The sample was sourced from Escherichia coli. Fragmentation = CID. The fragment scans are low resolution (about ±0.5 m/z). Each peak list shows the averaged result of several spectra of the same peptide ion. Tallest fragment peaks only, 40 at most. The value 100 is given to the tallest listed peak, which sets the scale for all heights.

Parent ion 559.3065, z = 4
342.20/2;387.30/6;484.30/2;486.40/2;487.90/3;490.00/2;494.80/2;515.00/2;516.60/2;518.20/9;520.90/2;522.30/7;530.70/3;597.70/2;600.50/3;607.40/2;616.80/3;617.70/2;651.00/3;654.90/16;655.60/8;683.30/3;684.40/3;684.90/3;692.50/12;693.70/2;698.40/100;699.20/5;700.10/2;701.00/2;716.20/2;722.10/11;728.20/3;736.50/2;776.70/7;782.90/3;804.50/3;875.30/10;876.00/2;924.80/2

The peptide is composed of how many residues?
Length: 20 residues.

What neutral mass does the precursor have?
That works out to 2233.197 Da: (m/z − 1.00728) × 4.

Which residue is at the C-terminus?
Arginine, R.

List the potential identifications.
#1 AAESRPAPFLIHQESNVIVR	99%

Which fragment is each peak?
mz,ion
387.30,y3
518.20,y13^3
600.50,y5
683.30,b7
692.50,y18-H2O^3 or y18-NH3^3
698.40,y18^3
722.10,y19^3
728.20,y12^2
776.70,y13^2
875.30,b16^2

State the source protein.
Ribonuclease E (rne, P21513), residues 197 to 216.